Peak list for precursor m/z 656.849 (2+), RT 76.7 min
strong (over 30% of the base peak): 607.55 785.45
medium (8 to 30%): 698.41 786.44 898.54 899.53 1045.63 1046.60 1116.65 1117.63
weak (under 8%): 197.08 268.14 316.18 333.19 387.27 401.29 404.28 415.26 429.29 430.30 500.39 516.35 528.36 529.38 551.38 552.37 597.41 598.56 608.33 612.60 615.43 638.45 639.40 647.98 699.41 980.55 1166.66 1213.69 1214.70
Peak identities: 333.19 y3+; 404.28 y4+; 551.38 y5+; 698.41 y6+; 785.45 y7+; 898.54 y8+; 1045.63 y9+; 1116.65 y10+; 1213.69 y11+; 607.55 y11++; 268.14 b3+; 415.26 b4+; 528.36 b5+; 615.43 b6+; 980.55 b9+; 1166.66 b11+; 316.18 y3-NH3+; 597.41 b6-H2O+; 500.39 a5+; 647.98 precursor-H2O++; 529.38 b5+ 13C; 552.37 y5+ 13C; 699.41 y6+ 13C; 786.44 y7+ 13C; 899.53 y8+ 13C; 1046.60 y9+ 13C; 1117.63 y10+ 13C; 1214.70 y11+ 13C
Proposed peptides:
1. VPAFLSFFAGEK 0.99
Calculated monoisotopic mass: 1311.6863 Da
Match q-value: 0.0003
Neutral mass: 1311.683 Da
Order taken from the database: G10-E11

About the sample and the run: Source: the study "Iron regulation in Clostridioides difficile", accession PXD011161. Derived from Clostridioides difficile 050-P50-2011. The sample: material: cells (cytoplasmic proteome); genotype: wild type; treatment: high iron; dose: 15 µM iron; time: exponential growth phase; medium: Clostridium difficile minimal medium (CDMM). The peptides result from digestion with trypsin. Spectra were acquired by CID fragmentation; the instrument was LTQ Orbitrap Elite. Fragment m/z values are accurate only to about 0.5.